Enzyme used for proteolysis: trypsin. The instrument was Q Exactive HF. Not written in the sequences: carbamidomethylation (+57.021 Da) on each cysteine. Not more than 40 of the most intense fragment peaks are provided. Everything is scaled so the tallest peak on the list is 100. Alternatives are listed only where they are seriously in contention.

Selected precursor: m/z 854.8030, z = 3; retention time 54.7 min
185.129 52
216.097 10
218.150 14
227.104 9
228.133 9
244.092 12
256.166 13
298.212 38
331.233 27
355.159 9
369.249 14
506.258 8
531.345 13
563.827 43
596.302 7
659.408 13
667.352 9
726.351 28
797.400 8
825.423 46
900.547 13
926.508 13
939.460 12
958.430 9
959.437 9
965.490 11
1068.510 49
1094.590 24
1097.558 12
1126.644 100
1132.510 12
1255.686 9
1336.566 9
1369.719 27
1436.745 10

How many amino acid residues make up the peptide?
23 residues in total.

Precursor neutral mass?
That works out to 2561.387 Da: (m/z − 1.00728) × 3.

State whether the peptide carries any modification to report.
Negative.

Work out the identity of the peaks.
y2 +AK 218.150 | y3 +L 331.233 | y5 +TV 531.345 | y6 +Q 659.408 | y8 +QL 900.547 | y10 +PE 1126.644 | y10²⁺ 563.827 | y11 +E 1255.686 | y12 +N 1369.719 | b2 +IA 185.129 | b3 +L 298.212 | b4 +A 369.249 | b10 1094.590 | b13 +VNE 1436.745 | int. NE-CO 216.097 | int. EP 227.104 | int. NE 244.092 | int. ALA 256.166 | int. PEQ 355.159 | int. PEQLQ 596.302 | int. PQKDWA 726.351

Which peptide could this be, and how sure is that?
IALAPQKDWAVNEPEQLQTVLAK - 99%

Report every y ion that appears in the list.
y2, y3, y5, y6, y8, y10, y11 and y12.

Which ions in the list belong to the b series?
b2, b3, b4, b10 and b13.

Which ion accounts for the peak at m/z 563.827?
The peak at m/z 563.827 is assigned to y10²⁺, which represents the last 10 residues (PEQLQTVLAK), charge 2+.